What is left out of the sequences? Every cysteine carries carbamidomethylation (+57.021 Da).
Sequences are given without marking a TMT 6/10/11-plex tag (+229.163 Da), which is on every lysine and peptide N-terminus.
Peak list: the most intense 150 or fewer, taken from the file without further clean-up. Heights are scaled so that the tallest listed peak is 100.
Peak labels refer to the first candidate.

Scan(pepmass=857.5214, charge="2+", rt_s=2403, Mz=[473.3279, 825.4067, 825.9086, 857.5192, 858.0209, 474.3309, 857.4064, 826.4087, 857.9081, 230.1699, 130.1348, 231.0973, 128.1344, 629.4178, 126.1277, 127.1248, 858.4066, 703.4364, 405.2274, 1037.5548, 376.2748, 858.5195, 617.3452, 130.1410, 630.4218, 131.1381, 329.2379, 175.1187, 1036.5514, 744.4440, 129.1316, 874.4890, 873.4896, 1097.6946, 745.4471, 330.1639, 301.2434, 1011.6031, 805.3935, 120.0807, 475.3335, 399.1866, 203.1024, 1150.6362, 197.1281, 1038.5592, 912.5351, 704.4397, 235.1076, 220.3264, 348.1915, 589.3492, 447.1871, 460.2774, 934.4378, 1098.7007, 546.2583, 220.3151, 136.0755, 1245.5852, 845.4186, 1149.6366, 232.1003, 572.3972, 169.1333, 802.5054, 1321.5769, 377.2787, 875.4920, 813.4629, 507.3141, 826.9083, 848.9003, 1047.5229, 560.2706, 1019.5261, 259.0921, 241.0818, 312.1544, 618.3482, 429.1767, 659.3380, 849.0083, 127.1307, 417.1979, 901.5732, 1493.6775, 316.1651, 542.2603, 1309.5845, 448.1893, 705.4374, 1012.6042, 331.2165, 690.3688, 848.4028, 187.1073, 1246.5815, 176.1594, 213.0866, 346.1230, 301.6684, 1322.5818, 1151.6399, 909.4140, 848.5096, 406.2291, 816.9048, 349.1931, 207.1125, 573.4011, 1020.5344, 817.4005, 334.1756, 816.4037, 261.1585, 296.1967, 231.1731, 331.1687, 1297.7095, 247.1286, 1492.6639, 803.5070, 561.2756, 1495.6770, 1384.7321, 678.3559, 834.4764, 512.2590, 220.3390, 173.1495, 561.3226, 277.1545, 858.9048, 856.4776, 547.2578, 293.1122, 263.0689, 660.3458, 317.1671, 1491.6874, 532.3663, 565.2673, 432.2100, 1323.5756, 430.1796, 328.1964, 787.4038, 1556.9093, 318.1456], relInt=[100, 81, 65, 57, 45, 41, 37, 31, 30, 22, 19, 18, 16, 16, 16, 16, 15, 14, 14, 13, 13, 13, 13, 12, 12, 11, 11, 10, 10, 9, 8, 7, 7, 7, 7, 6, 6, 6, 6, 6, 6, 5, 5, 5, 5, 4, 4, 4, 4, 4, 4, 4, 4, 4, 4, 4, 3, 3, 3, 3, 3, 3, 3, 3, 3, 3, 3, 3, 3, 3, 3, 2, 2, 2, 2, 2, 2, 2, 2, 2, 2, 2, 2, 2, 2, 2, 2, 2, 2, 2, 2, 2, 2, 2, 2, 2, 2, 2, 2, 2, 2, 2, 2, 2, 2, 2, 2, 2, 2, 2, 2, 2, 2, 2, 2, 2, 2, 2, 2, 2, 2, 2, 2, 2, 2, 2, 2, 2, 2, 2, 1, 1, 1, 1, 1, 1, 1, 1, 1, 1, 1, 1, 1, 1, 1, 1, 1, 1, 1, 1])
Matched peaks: p++ (857.52) | p++ isotope (858.02) | cleaved tag (230.17) | reporter ion (130.13) | reporter ion (128.13) | reporter ion (126.13) | reporter ion (127.12) | y4 (703.44) | y1 (376.27) | p++ 2nd isotope (858.52) | b4 (617.35) | reporter ion (130.14) | reporter ion (131.14) | reporter ion (129.13) | y8 (1097.69) | b8 (1011.60) | b7 (912.54) | y4 isotope (704.44) | a4 (589.35) | y8 isotope (1098.70) | y5 (802.51) | y1 isotope (377.28) | b6 (813.46) | y2 (507.31) | b4 isotope (618.35) | p-NH3++ (849.01) | reporter ion (127.13) | y6 (901.57) | y4 2nd isotope (705.44) | b8 isotope (1012.60) | b1 (331.22) | p-H2O++ (848.51) | cleaved tag isotope (231.17) | y5 isotope (803.51)
Candidate: TTGQPVVVPVMK 90%
Chemical formula: C72[13C]8H138N16[15N]2O20S
Theoretical neutral mass: 1713.0265 Da
Mass error: +1.0 ppm
Explained intensity: 30%
Backbone bonds with an ion: 7 of 11
Measured neutral mass: 1713.028 Da

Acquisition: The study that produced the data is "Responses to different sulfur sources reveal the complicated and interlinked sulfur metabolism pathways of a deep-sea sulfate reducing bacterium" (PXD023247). Organism of origin: Oceanidesulfovibrio marinus. enzyme=trypsin. Spectra were acquired by HCD fragmentation; the instrument was Q Exactive Plus.